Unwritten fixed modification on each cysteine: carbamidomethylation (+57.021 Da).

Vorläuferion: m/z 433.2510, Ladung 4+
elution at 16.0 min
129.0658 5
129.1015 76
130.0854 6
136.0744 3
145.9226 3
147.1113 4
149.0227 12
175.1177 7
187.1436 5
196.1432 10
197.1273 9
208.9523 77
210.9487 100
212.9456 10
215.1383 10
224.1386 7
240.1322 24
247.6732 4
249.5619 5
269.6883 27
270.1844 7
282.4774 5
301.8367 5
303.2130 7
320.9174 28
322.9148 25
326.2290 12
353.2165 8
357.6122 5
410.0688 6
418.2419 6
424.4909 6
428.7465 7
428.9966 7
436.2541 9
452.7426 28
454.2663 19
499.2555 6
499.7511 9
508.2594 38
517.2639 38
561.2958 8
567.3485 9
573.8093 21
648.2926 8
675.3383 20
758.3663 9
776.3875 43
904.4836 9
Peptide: QIKTLIEKTNEERK
How sure: 99%
Precursor error: +0.9 ppm; Explained intensity: 45%; Protein: Clusterin (CLU, P10909); Position in protein: 55-68; Taxon: Homo sapiens; Neutral mass: 1728.975 Da; Order taken from the database: Q1-L5
Fragment ions: 129.1015 y1-H2O, 130.0854 y1-NH3, 147.1113 y1, 224.1386 b2-H2O, 303.2130 y2, 353.2165 b3-NH3, 428.7465 prec-H2O 4+, 428.9966 prec-NH3 4+, 452.7426 y7 2+, 454.2663 b4-NH3, 508.2594 y8-H2O 2+, 517.2639 y8 2+, 561.2958 y4, 567.3485 b5-NH3, 573.8093 y9 2+, 675.3383 y5, 758.3663 y6-H2O, 776.3875 y6, 904.4836 y7

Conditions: Species of origin: Homo sapiens. Sample conditions: material: urine; method: MStern blot, Q Exactive, 75 min gradient, DDA. The peptides result from digestion with trypsin. Fragmentation was done with HCD.